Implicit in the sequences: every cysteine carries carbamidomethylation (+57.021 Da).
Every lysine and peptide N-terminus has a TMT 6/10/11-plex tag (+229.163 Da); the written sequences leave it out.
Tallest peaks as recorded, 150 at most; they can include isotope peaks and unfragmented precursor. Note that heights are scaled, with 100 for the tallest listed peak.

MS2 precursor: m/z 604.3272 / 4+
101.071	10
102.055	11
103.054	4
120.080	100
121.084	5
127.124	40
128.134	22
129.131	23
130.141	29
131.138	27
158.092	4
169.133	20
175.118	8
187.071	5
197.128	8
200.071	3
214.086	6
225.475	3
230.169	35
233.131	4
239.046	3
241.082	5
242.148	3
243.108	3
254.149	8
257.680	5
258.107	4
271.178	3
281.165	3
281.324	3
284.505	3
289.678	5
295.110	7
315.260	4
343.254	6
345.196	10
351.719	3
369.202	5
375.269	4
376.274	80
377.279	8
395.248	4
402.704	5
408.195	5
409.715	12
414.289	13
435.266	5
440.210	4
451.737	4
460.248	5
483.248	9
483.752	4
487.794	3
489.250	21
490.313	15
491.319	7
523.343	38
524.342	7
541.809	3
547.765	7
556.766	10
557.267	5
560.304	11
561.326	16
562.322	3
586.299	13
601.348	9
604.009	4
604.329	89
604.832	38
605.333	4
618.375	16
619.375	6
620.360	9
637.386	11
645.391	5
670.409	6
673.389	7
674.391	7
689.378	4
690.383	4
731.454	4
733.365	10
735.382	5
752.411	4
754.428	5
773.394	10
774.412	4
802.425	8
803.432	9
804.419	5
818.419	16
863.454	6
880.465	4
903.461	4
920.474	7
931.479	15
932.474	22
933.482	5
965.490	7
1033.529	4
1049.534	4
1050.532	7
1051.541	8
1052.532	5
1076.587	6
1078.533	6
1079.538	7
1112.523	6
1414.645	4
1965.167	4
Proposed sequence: LAM(+15.99)QEFM(+15.99)ILPVGADNFK (prob. 99%)
PTMs: oxidation on M3 and oxidation on M7
Precursor mass error: +0.2 ppm
Bonds covered: 13 of 16
Fragment assignments:
120.080 Imm-F
376.274 y1
127.124 reporter
523.343 y2
230.169 intact tag
130.141 reporter
131.138 reporter
129.131 reporter
128.134 reporter
561.326 b3
818.419 b5
414.289 b2
637.386 y3
102.055 Imm-E
101.071 Imm-Q
620.360 y3-NH3
377.279 y1 M+1
254.149 int PVG
524.342 y2 M+1
965.490 b6
863.454 y13^2+
619.375 y3-H2O
1112.523 b7
1076.587 y8
343.254 b1
735.382 y4-NH3
121.084 Imm-F M+1
754.428 b5-CH4SO
408.195 int FM(+15.99)I
440.210 int PVGAD
689.378 b4
752.411 y4
315.260 a1
690.383 b4 M+1
880.465 y6

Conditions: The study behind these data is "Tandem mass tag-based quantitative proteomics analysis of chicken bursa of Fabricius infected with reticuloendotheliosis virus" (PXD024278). The sample comes from Gallus gallus. Experimental condition: strain: specific-pathogen-free chicken; material: bursa of Fabricius; fraction: 8. Enzymatic digestion was performed using trypsin. Fragment spectra were generated by HCD and measured on Q Exactive Plus.